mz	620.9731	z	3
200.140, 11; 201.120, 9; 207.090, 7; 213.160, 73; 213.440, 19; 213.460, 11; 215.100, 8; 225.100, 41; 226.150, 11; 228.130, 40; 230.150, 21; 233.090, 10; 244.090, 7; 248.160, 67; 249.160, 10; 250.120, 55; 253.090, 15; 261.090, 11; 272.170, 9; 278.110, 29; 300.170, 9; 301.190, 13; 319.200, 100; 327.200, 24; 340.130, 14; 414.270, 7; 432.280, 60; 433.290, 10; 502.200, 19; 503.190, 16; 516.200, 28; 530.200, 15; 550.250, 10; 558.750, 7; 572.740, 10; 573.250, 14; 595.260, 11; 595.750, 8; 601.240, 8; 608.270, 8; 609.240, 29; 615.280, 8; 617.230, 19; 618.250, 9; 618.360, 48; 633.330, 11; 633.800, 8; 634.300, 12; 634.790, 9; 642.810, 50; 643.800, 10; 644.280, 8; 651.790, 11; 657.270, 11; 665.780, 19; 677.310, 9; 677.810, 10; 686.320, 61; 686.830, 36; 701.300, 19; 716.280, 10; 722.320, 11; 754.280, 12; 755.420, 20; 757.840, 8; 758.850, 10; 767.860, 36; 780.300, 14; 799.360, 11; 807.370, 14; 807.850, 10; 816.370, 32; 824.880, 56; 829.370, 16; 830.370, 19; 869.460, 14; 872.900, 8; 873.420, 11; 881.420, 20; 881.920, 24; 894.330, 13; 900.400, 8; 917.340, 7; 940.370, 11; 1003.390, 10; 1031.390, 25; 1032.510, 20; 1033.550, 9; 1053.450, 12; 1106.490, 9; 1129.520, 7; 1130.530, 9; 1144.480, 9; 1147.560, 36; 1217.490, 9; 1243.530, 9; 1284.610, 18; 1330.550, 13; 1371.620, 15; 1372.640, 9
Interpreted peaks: 248.160 = y2 +TK, 319.200 = y3 +A, 432.280 = y4 +L, 618.360 = y5 +W, 755.420 = y6 +H, 869.460 = y7 +N, 1032.510 = y8 +Y, 1147.560 = y9 +D, 1284.610 = y10 +H, 642.810 = y10^2+, 1371.620 = y11 +S, 686.320 = y11^2+, 767.860 = y12^2+ +Y, 824.880 = y13^2+ +N, 550.250 = y13^3+, 881.420 = y14^2+ +L, 213.160 = b2 +VL, 327.200 = b3 +N, 829.370 = b7, 1106.490 = b9 +YN, 1243.530 = b10 +H, 807.370 = b13^2+ +WLA, 230.150 = y2-H2O, 301.190 = y3-H2O, 414.270 = y4-H2O, 1129.520 = y9-H2O, 1130.530 = y9-NH3, 633.800 = y10-H2O^2+, 634.300 = y10-NH3^2+, 677.310 = y11-H2O^2+, 677.810 = y11-NH3^2+, 758.850 = y12-H2O^2+, 816.370 = y13-NH3^2+, 872.900 = y14-NH3^2+, 225.100 = internal SH, 300.170 = internal WL, 502.200 = internal NYSH, 503.190 = internal YSHD, 530.200 = internal HDYN, 881.920 = y14^2+ isotope
First choice: VLNYSHDYNHWLATK
Assignment confidence: near certain
Competing matches: -
PTMs: none
Formula: C86H121N23O24
Backbone bonds with an ion: 13 of 14
Source protein: Carbamoyl-phosphate synthase [ammonia], mitochondrial (Cps1, P07756)
Residues: 133-147
Observed mass: 1859.897 Da
Specificity: one end was not made by the enzyme

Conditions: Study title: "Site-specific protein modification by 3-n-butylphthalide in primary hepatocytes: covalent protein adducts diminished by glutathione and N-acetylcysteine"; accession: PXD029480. Organism of origin: Rattus norvegicus. Digestion: trypsin. Spectra from Q Exactive HF-X.